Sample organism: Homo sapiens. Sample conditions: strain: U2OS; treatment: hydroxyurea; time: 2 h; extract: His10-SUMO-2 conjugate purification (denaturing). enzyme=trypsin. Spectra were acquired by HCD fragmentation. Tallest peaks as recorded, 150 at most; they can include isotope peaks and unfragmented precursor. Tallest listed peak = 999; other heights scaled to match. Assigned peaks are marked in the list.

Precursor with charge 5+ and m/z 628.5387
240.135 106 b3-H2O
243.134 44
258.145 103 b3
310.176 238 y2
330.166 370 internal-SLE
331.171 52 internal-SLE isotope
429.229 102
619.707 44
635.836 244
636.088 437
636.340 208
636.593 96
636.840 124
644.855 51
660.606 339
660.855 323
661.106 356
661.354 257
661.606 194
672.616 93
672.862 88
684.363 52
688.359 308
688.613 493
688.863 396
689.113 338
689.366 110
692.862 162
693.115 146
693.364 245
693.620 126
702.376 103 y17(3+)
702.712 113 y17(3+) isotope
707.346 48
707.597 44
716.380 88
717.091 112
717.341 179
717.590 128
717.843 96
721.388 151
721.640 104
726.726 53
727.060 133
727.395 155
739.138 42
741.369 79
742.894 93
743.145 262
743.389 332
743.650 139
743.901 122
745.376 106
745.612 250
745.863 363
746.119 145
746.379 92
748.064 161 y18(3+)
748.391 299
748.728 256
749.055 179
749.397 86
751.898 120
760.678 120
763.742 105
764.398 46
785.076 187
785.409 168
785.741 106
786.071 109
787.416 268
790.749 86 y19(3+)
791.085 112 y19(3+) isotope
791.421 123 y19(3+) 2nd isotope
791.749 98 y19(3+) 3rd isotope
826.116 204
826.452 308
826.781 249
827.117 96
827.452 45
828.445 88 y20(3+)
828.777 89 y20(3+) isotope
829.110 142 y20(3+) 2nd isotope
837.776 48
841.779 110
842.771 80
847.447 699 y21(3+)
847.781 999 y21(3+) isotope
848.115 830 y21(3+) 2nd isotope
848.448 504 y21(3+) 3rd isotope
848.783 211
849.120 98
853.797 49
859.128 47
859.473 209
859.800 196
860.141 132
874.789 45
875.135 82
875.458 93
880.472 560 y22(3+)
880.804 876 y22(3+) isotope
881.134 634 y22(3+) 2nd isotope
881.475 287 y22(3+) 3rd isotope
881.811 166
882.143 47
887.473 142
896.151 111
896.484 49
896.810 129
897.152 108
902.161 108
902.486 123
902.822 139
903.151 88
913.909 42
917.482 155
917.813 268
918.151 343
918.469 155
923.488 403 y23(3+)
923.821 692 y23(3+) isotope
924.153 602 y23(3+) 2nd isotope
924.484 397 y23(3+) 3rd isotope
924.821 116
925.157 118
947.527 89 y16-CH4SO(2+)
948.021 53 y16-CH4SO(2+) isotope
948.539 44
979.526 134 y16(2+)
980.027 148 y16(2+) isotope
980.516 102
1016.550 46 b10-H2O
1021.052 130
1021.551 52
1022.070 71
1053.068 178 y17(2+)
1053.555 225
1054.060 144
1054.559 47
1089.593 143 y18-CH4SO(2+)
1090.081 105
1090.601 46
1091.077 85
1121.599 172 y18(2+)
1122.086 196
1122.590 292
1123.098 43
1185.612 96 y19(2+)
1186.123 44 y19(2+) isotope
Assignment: AVSLEVGLQHFLSFLSSM[+15.9949]RRPILAC[+57.0215]YK (prob. 90%)
PTMs: oxidation on M18 and carbamidomethylation on C25 | Elemental formula: C142H228N38O38S2 | Precursor error: +1.7 ppm | Intensity explained: 38% | From protein: Protein PML (PML, P29590) | Protein's organism: Homo sapiens | Order taken from the database: A1-S3, L12-C25, Y26-K27